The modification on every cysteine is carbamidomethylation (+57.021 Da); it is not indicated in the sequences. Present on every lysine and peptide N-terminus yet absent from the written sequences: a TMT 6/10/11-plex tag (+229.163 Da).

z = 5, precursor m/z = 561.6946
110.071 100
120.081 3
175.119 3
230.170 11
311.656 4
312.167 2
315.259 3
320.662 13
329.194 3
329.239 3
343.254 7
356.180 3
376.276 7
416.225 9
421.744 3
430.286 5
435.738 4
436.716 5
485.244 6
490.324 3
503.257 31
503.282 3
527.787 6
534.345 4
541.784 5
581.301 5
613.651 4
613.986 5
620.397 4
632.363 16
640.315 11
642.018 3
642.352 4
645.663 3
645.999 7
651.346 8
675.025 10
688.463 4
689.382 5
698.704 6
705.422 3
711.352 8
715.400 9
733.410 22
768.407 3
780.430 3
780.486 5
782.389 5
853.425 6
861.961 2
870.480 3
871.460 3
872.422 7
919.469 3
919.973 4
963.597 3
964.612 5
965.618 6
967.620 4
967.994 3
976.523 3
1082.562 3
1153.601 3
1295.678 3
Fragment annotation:
mz,ion
110.071,imm(H)
120.081,imm(F)
175.119,y(1)
230.170,cleaved tag
311.656,y(6)-H2O²⁺
312.167,y(3)-NH3
320.662,y(6)²⁺
329.194,y(3)
329.239,b(1)
356.180,y(7)²⁺
416.225,y(4)
430.286,b(2)
435.738,b(6)²⁺
485.244,y(5)-H2O
503.257,y(5)
541.784,b(8)²⁺
581.301,b(14)³⁺
613.651,b(15)³⁺
613.986,b(15)³⁺ iso1
632.363,b(4)
640.315,y(6)
645.663,y(19)³⁺
645.999,y(19)³⁺ iso1
651.346,b(16)³⁺
675.025,b(17)³⁺
698.704,b(18)³⁺
711.352,y(7)
715.400,b(5)-H2O
733.410,b(5)
782.389,y(8)
853.425,y(9)
861.961,y(17)²⁺
919.469,y(18)²⁺
919.973,b(15)²⁺
967.994,y(19)²⁺
976.523,b(16)²⁺
Assignment: VTMATHPDGFRLEGPLAAAHSSGPR, firm, 99%
Mods: only the fixed ones | Formula: C119[13C]4H195N36[15N]O36S | Calculated monoisotopic mass: 2803.4391 Da | Error: -0.9 ppm | Share of listed intensity explained: 75% | Source protein: Aspartate dehydrogenase domain-containing protein (Aspdh, Q9DCQ2) | Organism: Mus musculus

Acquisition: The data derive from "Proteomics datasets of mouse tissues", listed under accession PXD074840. Organism: Mus musculus. Tissue lysis in RIPA, acetone precipitation, trypsin digestion, TMT11plex labelling, ZIC-HILIC glycopeptide enrichment; Vanquish Neo nanoLC, Orbitrap Exploris 240, DDA stepped HCD. Digestion protease: trypsin. Fragmentation: HCD; instrument: Orbitrap Exploris 240.